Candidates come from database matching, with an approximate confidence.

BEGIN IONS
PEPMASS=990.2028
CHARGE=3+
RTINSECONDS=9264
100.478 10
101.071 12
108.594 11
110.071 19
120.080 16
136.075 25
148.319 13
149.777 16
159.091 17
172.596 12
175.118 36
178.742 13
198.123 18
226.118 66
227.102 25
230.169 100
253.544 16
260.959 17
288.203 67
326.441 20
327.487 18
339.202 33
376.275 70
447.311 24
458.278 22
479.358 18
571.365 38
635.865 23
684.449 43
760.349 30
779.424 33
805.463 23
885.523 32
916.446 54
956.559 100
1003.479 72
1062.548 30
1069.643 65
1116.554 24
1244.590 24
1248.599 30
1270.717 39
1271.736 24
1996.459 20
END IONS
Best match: (tmt)-EVILSGGAINSPQLLMLSGVGNADDLR (prob. 99%)
Modified residues: a TMT 6/10/11-plex tag on the N-terminus | Monoisotopic mass: 2967.5902 Da | Protein: Choline dehydrogenase (CHDH, A0ABI7ZAN6) | Position in protein: 321-347 | Taxon: Felis catus | Order not shown by the fragments: E1-V2, S5-G7, N10-S11, P12-M16, G19-D25
What each peak is: [(175.118, "y1"), (288.203, "y2"), (916.446, "y9"), (1003.479, "y10"), (1116.554, "y11"), (458.278, "b2"), (571.365, "b3"), (684.449, "b4"), (885.523, "b7"), (956.559, "b8"), (1069.643, "b9"), (1270.717, "b11"), (1062.548, "y21-NH3^2"), (198.123, "PQ-CO internal"), (226.118, "PQ internal"), (339.202, "PQL internal"), (101.071, "Q immonium"), (230.169, "tag ion")]

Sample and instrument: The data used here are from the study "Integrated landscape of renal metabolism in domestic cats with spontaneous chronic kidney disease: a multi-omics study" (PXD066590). Sample from Felis catus. Recorded for this sample: material: kidney cortex. The proteins were cleaved with trypsin. MS used: Orbitrap Fusion Lumos.